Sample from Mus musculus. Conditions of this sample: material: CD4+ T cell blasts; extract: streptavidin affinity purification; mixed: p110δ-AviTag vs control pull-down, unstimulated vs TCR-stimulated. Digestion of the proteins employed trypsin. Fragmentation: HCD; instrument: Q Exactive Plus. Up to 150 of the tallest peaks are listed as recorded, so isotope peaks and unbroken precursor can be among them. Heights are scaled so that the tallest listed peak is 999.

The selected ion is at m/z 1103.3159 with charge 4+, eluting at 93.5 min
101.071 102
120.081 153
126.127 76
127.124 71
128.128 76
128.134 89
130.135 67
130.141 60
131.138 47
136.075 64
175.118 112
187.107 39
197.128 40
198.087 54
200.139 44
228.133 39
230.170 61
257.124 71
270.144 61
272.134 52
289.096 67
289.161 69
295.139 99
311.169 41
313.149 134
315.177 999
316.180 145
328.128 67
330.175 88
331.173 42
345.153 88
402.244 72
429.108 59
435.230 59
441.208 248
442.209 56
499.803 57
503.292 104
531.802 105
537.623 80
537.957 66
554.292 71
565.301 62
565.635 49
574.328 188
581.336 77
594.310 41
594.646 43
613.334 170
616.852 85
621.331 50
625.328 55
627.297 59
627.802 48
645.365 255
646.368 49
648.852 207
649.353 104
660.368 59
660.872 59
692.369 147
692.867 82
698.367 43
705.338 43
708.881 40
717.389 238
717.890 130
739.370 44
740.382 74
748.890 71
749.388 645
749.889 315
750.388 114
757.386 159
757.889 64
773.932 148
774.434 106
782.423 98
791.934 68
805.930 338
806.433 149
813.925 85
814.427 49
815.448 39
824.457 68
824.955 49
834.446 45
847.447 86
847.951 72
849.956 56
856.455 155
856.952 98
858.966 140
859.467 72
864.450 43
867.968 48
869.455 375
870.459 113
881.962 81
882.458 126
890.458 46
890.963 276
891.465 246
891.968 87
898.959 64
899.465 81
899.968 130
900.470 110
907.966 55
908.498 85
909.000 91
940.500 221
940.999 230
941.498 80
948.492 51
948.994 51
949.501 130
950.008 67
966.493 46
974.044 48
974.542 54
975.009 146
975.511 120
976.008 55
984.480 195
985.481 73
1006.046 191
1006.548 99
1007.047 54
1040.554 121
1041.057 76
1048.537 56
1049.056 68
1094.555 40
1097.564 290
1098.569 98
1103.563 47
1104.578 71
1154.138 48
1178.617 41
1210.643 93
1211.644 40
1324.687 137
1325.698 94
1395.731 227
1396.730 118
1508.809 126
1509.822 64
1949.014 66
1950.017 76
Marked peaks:
175.118,y1
289.161,y2
402.244,y3
503.292,y4
574.328,y5
645.365,y6
782.423,y7
869.455,y8
435.230,y8 2+
984.480,y9
1097.564,y10
1210.643,y11
1324.687,y12
1395.731,y13
698.367,y13 2+
1508.809,y14
1949.014,y18
975.009,y18 2+
1048.537,y19 2+
966.493,y26 3+
621.331,b6 2+
757.386,b9 2+
813.925,b10 2+
864.450,b11 2+
907.966,b12 2+
272.134,y2-NH3
898.959,b12-H2O 2+
948.492,b13-H2O 2+
295.139,int PSQ-H2O
313.149,int PSQ
441.208,int PSQQ
554.292,int PSQQI
625.328,int PSQQIA
101.071,Imm-Q
120.081,Imm-F
136.075,Imm-Y
230.170,tag ion
126.127,reporter
127.124,reporter
128.128,reporter
128.134,reporter
130.135,reporter
130.141,reporter
131.138,reporter
442.209,int PSQQ isotope
646.368,y6 isotope
757.889,b9 2+ isotope
814.427,b10 2+ isotope
870.459,y8 isotope
899.465,b12-H2O 2+ isotope
899.968,b12-H2O 2+ 2nd isotope
900.470,b12-H2O 2+ 3rd isotope
948.994,b13-H2O 2+ isotope
975.511,y18 2+ isotope
976.008,y18 2+ 2nd isotope
985.481,y9 isotope
1098.569,y10 isotope
1211.644,y11 isotope
1325.698,y12 isotope
1396.730,y13 isotope
1509.822,y14 isotope
1950.017,y18 isotope
Best hit: (+229.16)-K(+229.16)EM(+31.99)AQYASNITSVLC(+57.02)QFPSQQIANILDSHAATLNR
ID confidence: 0.85
Could also be: something unlisted, 0.15
Formula: C184[13C]8H311N51[15N]2O61S2; Calculated monoisotopic mass: 4409.2513 Da; Error: -3.8 ppm; Intensity explained: 39%; Bond coverage: 21 of 34; Protein: Acetyl-CoA carboxylase 1 (Acaca, Q5SWU9); Residues: 919-953; Taxon: Mus musculus; Measured neutral mass: 4409.234 Da